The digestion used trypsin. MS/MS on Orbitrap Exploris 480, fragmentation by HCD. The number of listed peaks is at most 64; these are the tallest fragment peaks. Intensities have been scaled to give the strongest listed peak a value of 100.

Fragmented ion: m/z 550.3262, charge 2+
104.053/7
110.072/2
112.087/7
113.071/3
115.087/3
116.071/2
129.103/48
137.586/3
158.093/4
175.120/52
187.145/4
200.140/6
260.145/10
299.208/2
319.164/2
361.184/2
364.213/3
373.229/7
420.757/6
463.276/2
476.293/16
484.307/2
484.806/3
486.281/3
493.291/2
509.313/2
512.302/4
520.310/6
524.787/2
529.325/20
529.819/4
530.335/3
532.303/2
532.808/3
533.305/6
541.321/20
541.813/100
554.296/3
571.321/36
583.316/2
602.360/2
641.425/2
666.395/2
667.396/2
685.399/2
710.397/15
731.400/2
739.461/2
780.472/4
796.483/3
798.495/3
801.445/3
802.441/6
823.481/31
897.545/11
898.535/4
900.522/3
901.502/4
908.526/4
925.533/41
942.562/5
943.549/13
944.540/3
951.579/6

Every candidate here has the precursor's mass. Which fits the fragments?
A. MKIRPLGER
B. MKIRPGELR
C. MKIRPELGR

It is A, MKIRPLGER.

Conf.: 99%
Explained peaks:
Imm-M 104.053
Imm-R-NH3 112.087
y1-NH3+ 158.093
y1+ 175.120
b2+ 260.145
y3+ 361.184
y6++ 364.213
b3+ 373.229
y7++ 420.757
b8++ 463.276
y8-NH3++ 476.293
y8++ 484.806
b4-NH3+ 512.302
b4+ 529.325
precursor-H2O++ 541.321
precursor-NH3++ 541.813
y5-NH3+ 554.296
y5+ 571.321
y6-NH3+ 710.397
b6+ 739.461
b7+ 796.483
y7-NH3+ 823.481
b8+ 925.533
y8-NH3+ 951.579
Apparently also in the isolation window: AKVAEALVNGK (2+, m/z 550.33): b2+ 200.140, b3+ 299.208, y5+ 530.335, y8+ 801.445, y9+ 900.522